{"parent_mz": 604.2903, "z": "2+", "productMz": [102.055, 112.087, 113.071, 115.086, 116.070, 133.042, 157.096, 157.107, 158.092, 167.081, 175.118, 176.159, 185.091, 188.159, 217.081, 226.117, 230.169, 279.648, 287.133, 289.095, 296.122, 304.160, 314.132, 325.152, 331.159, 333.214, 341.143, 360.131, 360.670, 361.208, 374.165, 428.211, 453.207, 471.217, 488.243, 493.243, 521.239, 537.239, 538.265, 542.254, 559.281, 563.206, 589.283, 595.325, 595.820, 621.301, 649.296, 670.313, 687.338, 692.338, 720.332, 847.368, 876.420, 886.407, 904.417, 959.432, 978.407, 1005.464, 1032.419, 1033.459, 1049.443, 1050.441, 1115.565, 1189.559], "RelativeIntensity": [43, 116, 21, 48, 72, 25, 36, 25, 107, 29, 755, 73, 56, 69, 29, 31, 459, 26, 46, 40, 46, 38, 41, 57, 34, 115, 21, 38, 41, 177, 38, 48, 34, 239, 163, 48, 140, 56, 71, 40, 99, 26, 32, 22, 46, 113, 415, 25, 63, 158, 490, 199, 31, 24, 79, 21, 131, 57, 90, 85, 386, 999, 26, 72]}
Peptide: [TMT6plex]-MC[Carbamidomethyl]QAPSER
Probability correct: 99%
Modifications: a TMT 6/10/11-plex tag on the N-terminus and carbamidomethylation on C2
Monoisotopic mass: 1206.5688 Da
Intensity explained: 65%
Cleavages seen: 6 of 7
Organism: Nematostella vectensis
Neutral mass: 1206.566 Da
Ion assignments: 102.055 (imm(E)); 112.087 (imm(R-NH3)); 133.042 (imm(C(cam))); 157.096 (int(PS-CO)); 157.107 (y1-H2O); 158.092 (y1-NH3); 167.081 (int(PS-H2O)); 175.118 (y1); 185.091 (int(PS)); 217.081 (int(SE)); 230.169 (cleaved tag); 287.133 (y2-NH3); 289.095 (int(C[Carbamidomethyl]Q)); 296.122 (int(PSE-H2O)); 304.160 (y2); 314.132 (int(PSE)); 333.214 (a1); 360.131 (int(C[Carbamidomethyl]QA)); 361.208 (b1); 374.165 (y3-NH3); 471.217 (y4-NH3); 488.243 (y4); 493.243 (a2); 521.239 (b2); 542.254 (y5-NH3); 559.281 (y5); 621.301 (a3); 649.296 (b3); 670.313 (y6-NH3); 687.338 (y6); 692.338 (a4); 720.332 (b4); 847.368 (y7); 876.420 (a6); 886.407 (b6-H2O); 904.417 (b6); 1005.464 (a7); 1033.459 (b7)

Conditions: Sampled organism(s): Nematostella vectensis. Sample conditions: material: decellularized mesoglea (extracellular matrix). Proteolysis: trypsin. Recorded on Q Exactive.